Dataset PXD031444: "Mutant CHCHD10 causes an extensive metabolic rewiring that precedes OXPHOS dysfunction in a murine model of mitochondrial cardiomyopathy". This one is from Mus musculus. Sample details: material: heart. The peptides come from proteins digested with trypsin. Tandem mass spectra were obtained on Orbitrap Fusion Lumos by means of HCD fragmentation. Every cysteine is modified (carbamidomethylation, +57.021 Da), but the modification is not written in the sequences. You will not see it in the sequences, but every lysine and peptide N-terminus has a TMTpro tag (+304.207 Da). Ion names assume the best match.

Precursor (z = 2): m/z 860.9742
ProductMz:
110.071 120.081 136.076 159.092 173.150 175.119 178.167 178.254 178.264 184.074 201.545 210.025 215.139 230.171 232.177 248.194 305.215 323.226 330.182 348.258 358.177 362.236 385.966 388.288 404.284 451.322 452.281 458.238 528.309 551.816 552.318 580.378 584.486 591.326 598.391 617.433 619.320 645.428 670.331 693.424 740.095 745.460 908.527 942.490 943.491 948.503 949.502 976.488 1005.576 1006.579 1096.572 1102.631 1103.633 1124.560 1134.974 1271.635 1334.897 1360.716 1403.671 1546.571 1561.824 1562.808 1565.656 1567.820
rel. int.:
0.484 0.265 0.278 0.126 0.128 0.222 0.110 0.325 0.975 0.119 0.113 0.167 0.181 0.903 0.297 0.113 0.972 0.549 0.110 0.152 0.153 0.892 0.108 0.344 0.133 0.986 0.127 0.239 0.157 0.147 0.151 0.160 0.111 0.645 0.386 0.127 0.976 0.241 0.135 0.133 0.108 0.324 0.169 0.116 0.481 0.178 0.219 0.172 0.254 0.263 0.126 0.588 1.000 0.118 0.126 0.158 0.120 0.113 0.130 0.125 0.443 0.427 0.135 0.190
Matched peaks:
mz,ion
451.322,y1 +K
598.391,y2 +F
745.460,y3 +F
908.527,y4 +Y
1005.576,y5 +P
1102.631,y6 +P
551.816,y6^2+
362.236,b1 +G
619.320,b3 +PC
976.488,b6 +PPY
580.378,y2-18
591.326,a3
948.503,a6
358.177,internal PPY
120.081,Imm-F
136.076,Imm-Y
305.215,cleaved tag
552.318,y6^2+ M+1
1006.579,y5 M+1
Best candidate: GPCPPYFFK
Reliability: near certain
Other candidates: n/a
Precursor mass error: +2.0 ppm
Intensity explained: 42%
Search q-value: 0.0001
Source protein: Titin (Ttn, A2ASS6)
Protein's organism: Mus musculus
Neutral mass: 1719.934 Da
Order not fixed by the main ion series: P2-C3